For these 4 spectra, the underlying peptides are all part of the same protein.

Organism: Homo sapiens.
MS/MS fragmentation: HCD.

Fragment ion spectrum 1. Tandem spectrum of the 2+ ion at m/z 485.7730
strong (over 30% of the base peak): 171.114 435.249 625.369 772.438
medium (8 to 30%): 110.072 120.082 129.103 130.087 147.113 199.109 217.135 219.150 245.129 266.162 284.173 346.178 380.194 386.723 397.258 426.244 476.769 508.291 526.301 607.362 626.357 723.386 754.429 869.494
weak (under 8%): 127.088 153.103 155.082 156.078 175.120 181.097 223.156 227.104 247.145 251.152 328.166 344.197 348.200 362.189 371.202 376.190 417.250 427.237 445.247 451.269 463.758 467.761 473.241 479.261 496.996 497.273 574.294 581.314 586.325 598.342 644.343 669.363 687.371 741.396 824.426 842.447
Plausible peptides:
1. TPFVELHK | 99%
Peak annotations: y1 at 147.113, y2 at 284.173, y3 at 397.258, y4 at 526.301, y5 at 625.369, y6 at 772.438, y6++ at 386.723, y7 at 869.494, y7++ at 435.249, b2 at 199.109, b3 at 346.178, b4 at 445.247, b5 at 574.294, b6 at 687.371, b7 at 824.426, y1-H2O at 129.103, y1-NH3 at 130.087, y2-H2O at 266.162, y4-H2O at 508.291, y5-H2O at 607.362, y6-H2O at 754.429, y7-H2O++ at 426.244, b2-H2O at 181.097, b3-H2O at 328.166, b4-H2O at 427.237, b6-H2O at 669.363, a2 at 171.114, a4 at 417.250, p-H2O++ at 476.769, int PF-CO at 217.135, int FV-CO at 219.150, int LH-CO at 223.156, int PF at 245.129, int FV at 247.145, int LH at 251.152, int PFV at 344.197, int FVE at 376.190, int ELH at 380.194, int PFVE at 473.241, int VELH at 479.261, int PFVEL at 586.325, int PFVELH at 723.386, imm(H) at 110.072, imm(F) at 120.082

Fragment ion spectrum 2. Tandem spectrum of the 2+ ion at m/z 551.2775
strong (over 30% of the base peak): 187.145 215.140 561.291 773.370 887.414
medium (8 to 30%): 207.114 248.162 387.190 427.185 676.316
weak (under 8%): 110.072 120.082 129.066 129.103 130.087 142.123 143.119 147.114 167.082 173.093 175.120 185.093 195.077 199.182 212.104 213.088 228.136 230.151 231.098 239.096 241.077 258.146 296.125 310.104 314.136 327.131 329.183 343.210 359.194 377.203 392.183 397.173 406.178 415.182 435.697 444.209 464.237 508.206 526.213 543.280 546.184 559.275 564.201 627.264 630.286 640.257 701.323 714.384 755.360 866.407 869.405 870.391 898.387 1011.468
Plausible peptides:
1. TLNPDPSETK | 99%
Peak annotations: y1 at 147.114, y2 at 248.162, y3 at 377.203, y4 at 464.237, y5 at 561.291, y6 at 676.316, y7 at 773.370, y7++ at 387.190, y8 at 887.414, y8++ at 444.209, b2 at 215.140, b3 at 329.183, y1-H2O at 129.103, y1-NH3 at 130.087, y2-H2O at 230.151, y3-H2O at 359.194, y5-H2O at 543.280, y7-H2O at 755.360, y8-H2O at 869.405, y8-NH3 at 870.391, y8-NH3++ at 435.697, a2 at 187.145, int PS-H2O at 167.082, int PS at 185.093, int NP at 212.104, int PD at 213.088, int LN at 228.136, int ET at 231.098, int PSE-H2O at 296.125, int PSE at 314.136, int NPD at 327.131, int PDPS at 397.173, int PSET at 415.182, int PDPSE at 526.213, int PDPSET at 627.264

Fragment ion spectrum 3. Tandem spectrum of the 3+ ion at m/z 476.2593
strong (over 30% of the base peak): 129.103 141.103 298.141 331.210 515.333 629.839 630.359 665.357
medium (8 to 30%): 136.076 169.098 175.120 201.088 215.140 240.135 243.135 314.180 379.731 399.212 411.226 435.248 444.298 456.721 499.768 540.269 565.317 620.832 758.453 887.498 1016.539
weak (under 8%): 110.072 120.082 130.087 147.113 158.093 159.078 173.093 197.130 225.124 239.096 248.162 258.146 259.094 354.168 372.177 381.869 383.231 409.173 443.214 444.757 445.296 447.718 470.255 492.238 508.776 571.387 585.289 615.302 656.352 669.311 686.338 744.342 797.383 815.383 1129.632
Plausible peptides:
1. PAELEEKDAIGVR | 99%
Peak annotations: y1 at 175.120, y3 at 331.210, y4 at 444.298, y5 at 515.333, y6 at 630.359, y7 at 758.453, y7++ at 379.731, y8 at 887.498, y9 at 1016.539, y9++ at 508.776, y10 at 1129.632, y10++ at 565.317, y11++ at 629.839, y12++ at 665.357, b2 at 169.098, b3 at 298.141, b4 at 411.226, b5 at 540.269, b6 at 669.311, b7++ at 399.212, b8++ at 456.721, b9++ at 492.238, y1-NH3 at 158.093, y3-NH3 at 314.180, y8-H2O++ at 435.248, y9-H2O++ at 499.768, y11-H2O++ at 620.832, y12-H2O++ at 656.352, b8-H2O++ at 447.718, a2 at 141.103, a4 at 383.231, p-H2O+++ at 470.255, int AE-CO at 173.093, int AE at 201.088, int EL-CO at 215.140, int EL-H2O at 225.124, int EK-H2O at 240.135, int EL at 243.135, int EK at 258.146, int EE at 259.094, int ELE-H2O at 354.168, int ELE at 372.177, int AELE at 443.214

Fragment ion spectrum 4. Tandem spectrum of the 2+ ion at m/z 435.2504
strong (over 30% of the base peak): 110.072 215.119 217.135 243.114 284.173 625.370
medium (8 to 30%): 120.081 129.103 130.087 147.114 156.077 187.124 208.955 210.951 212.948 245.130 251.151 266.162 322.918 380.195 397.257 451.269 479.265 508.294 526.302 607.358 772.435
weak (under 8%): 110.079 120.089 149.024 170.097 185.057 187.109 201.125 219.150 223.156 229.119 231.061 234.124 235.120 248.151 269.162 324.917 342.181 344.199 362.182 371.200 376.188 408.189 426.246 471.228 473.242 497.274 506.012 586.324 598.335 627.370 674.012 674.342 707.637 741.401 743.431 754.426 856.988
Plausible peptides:
1. PFVELHK | 99%
Peak annotations: y1 at 147.114, y2 at 284.173, y3 at 397.257, y4 at 526.302, y5 at 625.370, y6 at 772.435, b2 at 245.130, b3 at 344.199, b4 at 473.242, b5 at 586.324, y1-H2O at 129.103, y1-NH3 at 130.087, y2-H2O at 266.162, y4-H2O at 508.294, y5-H2O at 607.358, y6-H2O at 754.426, a2 at 217.135, p-H2O++ at 426.246, int VE-CO at 201.125, int LH-CO at 223.156, int VE at 229.119, int LH at 251.151, int ELH-H2O at 362.182, int FVE at 376.188, int ELH at 380.195, int VELH at 479.265, imm(H) at 110.072, imm(F) at 120.081

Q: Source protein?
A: Isopentenyl-diphosphate delta-isomerase 2 (IDI2, Q9BXS1).

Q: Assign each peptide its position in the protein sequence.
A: PAELEEKDAIGVR (93-105), TLNPDPSETK (160-169), TPFVELHK (216-223), PFVELHK (217-223).

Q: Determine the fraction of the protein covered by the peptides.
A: Covered: 31 of 227 residues = 14%.